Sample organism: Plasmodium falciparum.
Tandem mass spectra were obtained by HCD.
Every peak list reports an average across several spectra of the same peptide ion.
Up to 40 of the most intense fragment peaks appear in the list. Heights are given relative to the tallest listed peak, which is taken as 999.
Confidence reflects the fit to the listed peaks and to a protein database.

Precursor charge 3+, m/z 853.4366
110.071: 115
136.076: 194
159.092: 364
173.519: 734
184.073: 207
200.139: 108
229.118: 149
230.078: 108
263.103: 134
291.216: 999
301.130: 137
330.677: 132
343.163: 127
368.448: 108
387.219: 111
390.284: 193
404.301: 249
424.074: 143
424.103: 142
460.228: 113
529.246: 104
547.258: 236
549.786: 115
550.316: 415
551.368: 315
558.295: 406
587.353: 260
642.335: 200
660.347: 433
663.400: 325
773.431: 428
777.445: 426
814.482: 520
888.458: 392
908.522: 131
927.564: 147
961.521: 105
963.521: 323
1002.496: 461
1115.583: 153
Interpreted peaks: 291.216 y(1) +K(itraq4), 390.284 y(2) +V, 550.316 y(3) +C(cam), 663.400 y(4) +I, 777.445 y(5) +N, 963.521 y(6) +W, 460.228 b(4), 547.258 b(5) +S, 660.347 b(6) +L, 773.431 b(7) +L, 888.458 b(8) +D, 1002.496 b(9) +N, 1115.583 b(10) +L, 529.246 b(5)-H2O, 642.335 b(6)-H2O, 229.118 int(LD), 230.078 int(DN), 263.103 int(FD), 301.130 int(WN), 343.163 int(LDN), 159.092 imm. W
Plausible peptides:
1) (itraq4)-SGGNSLLDNLFDAFWNIC(cam)VK(itraq4) - high, 99%
PTMs: an iTRAQ 4-plex tag on the N-terminus, carbamidomethylation on C18 and an iTRAQ 4-plex tag on K20
Explained intensity: 59%
Backbone bonds with an ion: 13 of 19
Order taken from the database: S1-N4, F11-F14